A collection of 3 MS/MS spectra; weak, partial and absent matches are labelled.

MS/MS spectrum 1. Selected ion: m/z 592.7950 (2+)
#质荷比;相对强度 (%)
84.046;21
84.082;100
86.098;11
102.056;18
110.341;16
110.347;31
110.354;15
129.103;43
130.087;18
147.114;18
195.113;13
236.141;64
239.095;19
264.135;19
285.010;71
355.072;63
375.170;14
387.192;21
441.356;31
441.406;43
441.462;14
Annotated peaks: none made
Best match: no peptide assigned

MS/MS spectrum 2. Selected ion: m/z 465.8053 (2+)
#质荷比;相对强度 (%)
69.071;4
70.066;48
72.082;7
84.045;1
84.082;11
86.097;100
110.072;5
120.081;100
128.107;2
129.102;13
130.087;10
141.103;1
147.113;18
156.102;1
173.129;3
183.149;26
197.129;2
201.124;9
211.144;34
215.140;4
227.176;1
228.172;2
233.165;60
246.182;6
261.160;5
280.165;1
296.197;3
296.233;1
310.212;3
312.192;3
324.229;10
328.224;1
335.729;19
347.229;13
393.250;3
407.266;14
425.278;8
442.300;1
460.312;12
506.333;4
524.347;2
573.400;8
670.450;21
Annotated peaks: 70.066 (immonium P), 72.082 (immonium V), 84.082 (immonium K-NH3), 86.097 (immonium L/I), 120.081 (immonium F), 129.102 (y1-H2O+), 130.087 (y1-NH3+), 147.113 (y1+), 173.129 (internal TV-CO), 183.149 (internal IP-CO), 197.129 (internal IT-H2O), 201.124 (internal TV), 211.144 (internal IP), 215.140 (internal IT), 227.176 (internal LI), 228.172 (y2-H2O+), 233.165 (a2+), 246.182 (y2+), 261.160 (b2+), 310.212 (internal LIT-H2O), 324.229 (internal IPL), 328.224 (internal LIT), 335.729 (y6++), 347.229 (y3+), 425.278 (internal PLIT), 442.300 (y4-H2O+), 460.312 (y4+), 524.347 (internal PLITV), 573.400 (y5+), 670.450 (y6+)
Best match: FIPLITVK, 0.95

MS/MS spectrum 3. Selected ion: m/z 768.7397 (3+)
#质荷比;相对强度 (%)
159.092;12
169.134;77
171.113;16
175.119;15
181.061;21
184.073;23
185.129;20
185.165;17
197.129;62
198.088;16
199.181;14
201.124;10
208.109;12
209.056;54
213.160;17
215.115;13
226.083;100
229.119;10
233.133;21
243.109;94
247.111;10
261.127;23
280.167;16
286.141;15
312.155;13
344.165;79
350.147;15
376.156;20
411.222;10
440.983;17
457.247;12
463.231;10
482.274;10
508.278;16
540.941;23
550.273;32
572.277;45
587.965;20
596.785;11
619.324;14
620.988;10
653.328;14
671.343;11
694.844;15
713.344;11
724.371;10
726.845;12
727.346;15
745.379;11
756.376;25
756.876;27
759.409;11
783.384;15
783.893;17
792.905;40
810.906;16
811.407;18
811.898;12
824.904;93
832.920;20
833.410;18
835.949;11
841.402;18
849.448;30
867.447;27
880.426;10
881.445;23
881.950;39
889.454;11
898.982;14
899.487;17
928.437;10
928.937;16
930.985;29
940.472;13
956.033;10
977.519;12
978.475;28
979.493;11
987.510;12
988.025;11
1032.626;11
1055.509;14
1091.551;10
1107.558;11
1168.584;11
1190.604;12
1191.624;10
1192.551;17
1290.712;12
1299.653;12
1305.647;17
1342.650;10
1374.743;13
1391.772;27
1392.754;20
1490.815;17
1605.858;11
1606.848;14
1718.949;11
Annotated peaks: none made
Best match: unassigned

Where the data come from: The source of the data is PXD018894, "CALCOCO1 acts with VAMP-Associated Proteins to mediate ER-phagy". The sample originates from Homo sapiens. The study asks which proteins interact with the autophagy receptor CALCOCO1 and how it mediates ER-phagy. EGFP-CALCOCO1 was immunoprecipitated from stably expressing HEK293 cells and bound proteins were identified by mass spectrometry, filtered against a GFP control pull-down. Sample conditions: strain: Flp-In T-REx HEK293; material: cell lysate; genotype: stable expression of EGFP-CALCOCO1; treatment: bait: EGFP-CALCOCO1; extract: GFP immunoprecipitate. Protease used: trypsin. Acquisition details: instrument Q Exactive, fragmentation HCD.